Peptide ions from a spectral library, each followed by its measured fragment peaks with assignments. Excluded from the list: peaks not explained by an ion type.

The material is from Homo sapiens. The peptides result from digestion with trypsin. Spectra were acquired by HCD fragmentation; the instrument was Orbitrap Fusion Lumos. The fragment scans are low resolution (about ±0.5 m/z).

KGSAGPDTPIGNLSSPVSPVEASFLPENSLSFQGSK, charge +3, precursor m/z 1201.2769
169.05 <790> b2-NH3
326.11 <836> b4-H2O
397.18 <1266> b9-H2O^2
402.23 <712> y4-NH3
484.20 <834> y9^2
566.26 <844> y5
597.19 <707> y11^2
613.21 <806> b7
653.19 <1142> y6
714.24 <1106> b8
715.25 <574> b8 iso1
766.33 <584> y7
853.44 <600> y8
924.42 <969> b10
967.38 <555> y9
1095.51 <873> b12
1175.51 <715> y11-H2O
1176.53 <795> y11-NH3
1193.58 <10000> y11
1194.50 <7154> y11 iso1
1208.54 <1457> b13
1209.62 <1219> b13 iso1
1295.60 <749> b14
1296.60 <729> b14 iso1
1306.59 <2691> y12
1307.56 <1532> y12 iso1
1364.65 <589> b15-H2O
1365.60 <662> b15-NH3
1382.60 <2319> b15
1383.65 <1792> b15 iso1
1453.70 <1047> y13
1454.64 <559> y13 iso1
1540.74 <1188> y14
1541.65 <723> y14 iso1
1578.78 <1414> b17
1579.77 <950> b17 iso1
1611.68 <663> y15
1612.71 <589> y15 iso1
1665.75 <1505> b18
1666.77 <1368> b18 iso1
1740.73 <544> y16
Confidence: 0.99